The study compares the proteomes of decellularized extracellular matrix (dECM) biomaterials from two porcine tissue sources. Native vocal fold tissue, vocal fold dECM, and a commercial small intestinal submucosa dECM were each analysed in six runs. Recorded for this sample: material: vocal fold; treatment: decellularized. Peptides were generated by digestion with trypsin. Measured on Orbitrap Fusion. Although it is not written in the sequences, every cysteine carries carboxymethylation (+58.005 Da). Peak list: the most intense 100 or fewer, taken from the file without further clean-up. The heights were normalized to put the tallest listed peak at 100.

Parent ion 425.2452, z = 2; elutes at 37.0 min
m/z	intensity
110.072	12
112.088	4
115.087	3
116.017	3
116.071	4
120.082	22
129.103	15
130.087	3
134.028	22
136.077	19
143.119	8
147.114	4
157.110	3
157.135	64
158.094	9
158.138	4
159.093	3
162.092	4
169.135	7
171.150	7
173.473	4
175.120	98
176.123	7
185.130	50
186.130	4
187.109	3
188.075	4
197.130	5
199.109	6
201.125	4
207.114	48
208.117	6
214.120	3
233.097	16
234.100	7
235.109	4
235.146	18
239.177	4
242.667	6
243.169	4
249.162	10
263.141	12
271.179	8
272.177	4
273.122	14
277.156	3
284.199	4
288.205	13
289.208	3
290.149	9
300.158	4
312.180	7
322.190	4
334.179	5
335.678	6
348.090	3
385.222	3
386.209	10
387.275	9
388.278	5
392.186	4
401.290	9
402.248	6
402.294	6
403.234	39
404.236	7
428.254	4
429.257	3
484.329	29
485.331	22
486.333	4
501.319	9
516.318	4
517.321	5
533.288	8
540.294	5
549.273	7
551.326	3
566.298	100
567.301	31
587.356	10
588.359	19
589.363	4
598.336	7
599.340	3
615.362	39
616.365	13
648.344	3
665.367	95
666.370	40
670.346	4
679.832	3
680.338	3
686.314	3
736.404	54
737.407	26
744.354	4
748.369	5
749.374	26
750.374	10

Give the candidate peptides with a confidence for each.
LAVYIDR
Certainty: 0.99

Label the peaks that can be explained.
112.088 [Imm-R-NH3], 136.077 [Imm-Y], 157.110 [y1-H2O], 157.135 [a2], 158.094 [y1-NH3], 158.138 [a2 M+1], 175.120 [y1], 176.123 [y1 M+1], 185.130 [b2], 235.146 [internal-VY-CO], 249.162 [internal-YI-CO], 263.141 [internal-VY], 273.122 [y2-NH3], 277.156 [internal-YI], 284.199 [b3], 290.149 [y2], 334.179 [internal-AVY], 385.222 [y3-H2O], 386.209 [y3-NH3], 392.186 [internal-YID], 403.234 [y3], 404.236 [y3 M+1], 549.273 [y4-NH3], 566.298 [y4], 567.301 [y4 M+1], 648.344 [y5-NH3], 665.367 [y5], 666.370 [y5 M+1], 736.404 [y6], 737.407 [y6 M+1]

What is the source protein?
Prelamin-A/C (LMNA, Q3ZD69), residues 42 to 48 (not unique: other genes encoding it, 3).